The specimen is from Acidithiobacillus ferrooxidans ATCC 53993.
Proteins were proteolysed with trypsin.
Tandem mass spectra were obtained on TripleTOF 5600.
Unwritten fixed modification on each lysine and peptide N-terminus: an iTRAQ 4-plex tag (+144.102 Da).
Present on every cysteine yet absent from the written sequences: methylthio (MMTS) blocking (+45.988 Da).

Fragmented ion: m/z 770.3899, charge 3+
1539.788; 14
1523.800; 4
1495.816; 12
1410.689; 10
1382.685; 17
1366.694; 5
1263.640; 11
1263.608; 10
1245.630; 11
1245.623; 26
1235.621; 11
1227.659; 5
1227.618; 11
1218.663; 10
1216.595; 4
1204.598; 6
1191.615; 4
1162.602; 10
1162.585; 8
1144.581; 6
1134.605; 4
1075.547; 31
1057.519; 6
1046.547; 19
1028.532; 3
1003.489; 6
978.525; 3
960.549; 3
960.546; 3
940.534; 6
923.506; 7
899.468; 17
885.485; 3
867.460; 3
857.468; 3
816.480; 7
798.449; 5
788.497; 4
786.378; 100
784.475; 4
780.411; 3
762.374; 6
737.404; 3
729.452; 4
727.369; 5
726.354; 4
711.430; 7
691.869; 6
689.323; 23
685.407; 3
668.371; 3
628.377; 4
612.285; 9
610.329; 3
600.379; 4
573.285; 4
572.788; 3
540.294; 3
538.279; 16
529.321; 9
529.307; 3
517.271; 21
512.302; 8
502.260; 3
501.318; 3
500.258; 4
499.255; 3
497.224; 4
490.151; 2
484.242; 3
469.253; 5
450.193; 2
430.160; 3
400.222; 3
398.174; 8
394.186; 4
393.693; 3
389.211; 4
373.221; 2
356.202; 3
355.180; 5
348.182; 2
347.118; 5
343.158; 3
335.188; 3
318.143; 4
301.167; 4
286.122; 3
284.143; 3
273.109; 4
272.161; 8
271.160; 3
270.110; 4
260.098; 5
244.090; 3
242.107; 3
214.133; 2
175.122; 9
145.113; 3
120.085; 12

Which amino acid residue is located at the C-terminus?
Arginine (R).

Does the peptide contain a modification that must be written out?
Nope.

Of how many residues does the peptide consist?
Its length is 20 residues.

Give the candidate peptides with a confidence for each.
RVEVTSSGDSTFIPGDQVDR
Conf.: very high, 99%
Lower-ranked matches: -

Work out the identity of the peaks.
- 175.122: y1+
- 389.211: y3+
- 517.271: y4+
- 689.323: y6+
- 786.378: y7+
- 393.693: y7++
- 899.468: y8+
- 1046.547: y9+
- 529.321: b3+
- 729.452: b5+
- 816.480: b6+
- 1075.547: b9+
- 538.279: b9++
- 1162.585: b10+
- 1263.640: b11+
- 1410.689: b12+
- 1523.800: b13+
- 499.255: y4-H2O+
- 1028.532: y9-H2O+
- 1216.595: y11-H2O+
- 512.302: b3-NH3+
- 711.430: b5-H2O+
- 798.449: b6-H2O+
- 400.222: b6-NH3++
- 885.485: b7-H2O+
- 1057.519: b9-H2O+
- 1144.581: b10-H2O+
- 572.788: b10-H2O++
- 573.285: b10-NH3++
- 1245.623: b11-H2O+
- 501.318: a3+
- 270.110: internal-PGD

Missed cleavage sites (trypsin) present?
The enzyme failed to cut after R1, giving a count of 1.